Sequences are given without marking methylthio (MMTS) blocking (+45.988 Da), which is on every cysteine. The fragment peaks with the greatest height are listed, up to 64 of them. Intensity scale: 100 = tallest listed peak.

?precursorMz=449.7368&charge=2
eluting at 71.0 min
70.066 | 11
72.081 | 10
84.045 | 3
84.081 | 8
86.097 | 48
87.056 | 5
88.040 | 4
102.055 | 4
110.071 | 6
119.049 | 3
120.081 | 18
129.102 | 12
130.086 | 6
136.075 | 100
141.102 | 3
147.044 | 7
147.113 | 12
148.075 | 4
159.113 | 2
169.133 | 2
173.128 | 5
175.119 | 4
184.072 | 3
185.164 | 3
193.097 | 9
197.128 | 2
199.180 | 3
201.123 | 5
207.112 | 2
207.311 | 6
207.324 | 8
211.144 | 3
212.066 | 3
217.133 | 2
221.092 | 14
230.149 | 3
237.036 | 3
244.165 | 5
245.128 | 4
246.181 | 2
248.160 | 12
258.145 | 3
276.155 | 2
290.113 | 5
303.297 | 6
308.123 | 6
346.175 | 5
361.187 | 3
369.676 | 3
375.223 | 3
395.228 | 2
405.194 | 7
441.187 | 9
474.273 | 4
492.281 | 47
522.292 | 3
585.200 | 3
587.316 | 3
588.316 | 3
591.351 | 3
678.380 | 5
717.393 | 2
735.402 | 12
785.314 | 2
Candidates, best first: {"YGSVPFTK": "99%"}
PTMs: none | Error: -0.6 ppm | Share of listed intensity explained: 62% | Backbone bonds with an ion: 7 of 7 | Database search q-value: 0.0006 | Precursor neutral mass: 897.459 Da | Residues the ladder does not order: none
Peak labels:
ion	m/z
y1	147.113
y2	248.160
y3	395.228
y4	492.281
y5	591.351
y6	678.380
y7	735.402
b2	221.092
b3	308.123
y1-H2O	129.102
y1-NH3	130.086
y2-H2O	230.149
y4-H2O	474.273
y7-H2O	717.393
b3-H2O	290.113
a2	193.097
internal VP-CO	169.133
internal VP	197.128
internal PF-CO	217.133
internal PF	245.128
internal PFT	346.175
Imm-P	70.066
Imm-V	72.081
Imm-K-NH3	84.081
Imm-F	120.081
Imm-Y	136.075

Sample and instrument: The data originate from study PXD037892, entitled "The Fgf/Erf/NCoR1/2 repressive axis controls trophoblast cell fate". Source organism: Mus musculus. Enzyme used for proteolysis: trypsin. Fragmentation mode: HCD.